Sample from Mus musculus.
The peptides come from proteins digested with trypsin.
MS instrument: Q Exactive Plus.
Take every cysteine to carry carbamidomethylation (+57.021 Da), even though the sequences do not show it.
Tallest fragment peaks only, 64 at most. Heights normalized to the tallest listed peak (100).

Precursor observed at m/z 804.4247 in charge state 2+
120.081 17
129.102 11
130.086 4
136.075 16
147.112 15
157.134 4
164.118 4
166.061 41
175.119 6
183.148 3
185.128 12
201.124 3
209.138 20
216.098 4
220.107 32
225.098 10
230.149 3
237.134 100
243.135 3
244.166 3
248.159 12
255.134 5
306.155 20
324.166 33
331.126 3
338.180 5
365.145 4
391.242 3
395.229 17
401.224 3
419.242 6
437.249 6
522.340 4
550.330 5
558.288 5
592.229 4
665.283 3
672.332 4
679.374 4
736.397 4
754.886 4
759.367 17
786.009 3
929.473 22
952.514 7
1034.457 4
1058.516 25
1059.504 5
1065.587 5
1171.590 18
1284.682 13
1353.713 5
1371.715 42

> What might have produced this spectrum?
1. VHSLLEGISNYFTK (99%)

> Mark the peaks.
immonium F (120.081); y(1)-H2O (129.102); y(1)-NH3 (130.086); immonium Y (136.075); y(1) (147.112); SL internal (201.124); a(2) (209.138); HS internal (225.098); y(2)-H2O (230.149); b(2) (237.134); LE internal (243.135); y(2) (248.159); b(3)-H2O (306.155); b(3) (324.166); HSL internal (338.180); SNY internal (365.145); y(3) (395.229); b(4)-H2O (419.242); b(4) (437.249); a(5) (522.340); b(5) (550.330); y(4) (558.288); y(5) (672.332); b(6) (679.374); b(7) (736.397); y(13)^2+ (754.886); y(6) (759.367); y(8) (929.473); y(9) (1058.516); y(10) (1171.590); y(11) (1284.682); y(12)-H2O (1353.713); y(12) (1371.715)

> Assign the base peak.
The peak at m/z 237.134 is the ion b(2), which here means the first 2 residues (VH), charge 1+.

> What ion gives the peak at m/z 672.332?
At m/z 672.332 the ion is y(5), which denotes the last 5 residues (NYFTK), charge 1+.